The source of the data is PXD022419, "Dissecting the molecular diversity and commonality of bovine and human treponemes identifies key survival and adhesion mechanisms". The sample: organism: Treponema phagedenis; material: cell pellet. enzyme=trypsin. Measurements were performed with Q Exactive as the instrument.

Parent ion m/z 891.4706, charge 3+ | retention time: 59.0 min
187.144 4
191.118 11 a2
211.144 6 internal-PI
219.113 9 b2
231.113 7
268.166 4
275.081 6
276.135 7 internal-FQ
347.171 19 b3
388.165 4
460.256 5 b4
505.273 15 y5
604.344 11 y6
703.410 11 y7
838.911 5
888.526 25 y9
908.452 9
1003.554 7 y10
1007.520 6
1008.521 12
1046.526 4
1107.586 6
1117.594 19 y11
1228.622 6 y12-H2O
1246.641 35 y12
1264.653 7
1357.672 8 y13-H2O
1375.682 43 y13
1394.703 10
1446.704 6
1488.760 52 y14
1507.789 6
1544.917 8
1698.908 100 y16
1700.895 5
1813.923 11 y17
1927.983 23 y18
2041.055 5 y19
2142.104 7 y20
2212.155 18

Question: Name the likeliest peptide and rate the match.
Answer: AFQLATINDPILEENDGKVVSTAAR [near certain]
Another precursor seems to contribute: NC(+57.02)IESAVVMSSDSIIR (2+, m/z 890.93): 275.081: b2 | 388.165: b3 | 908.452: y8 | 1007.520: y9 | 1264.653: y12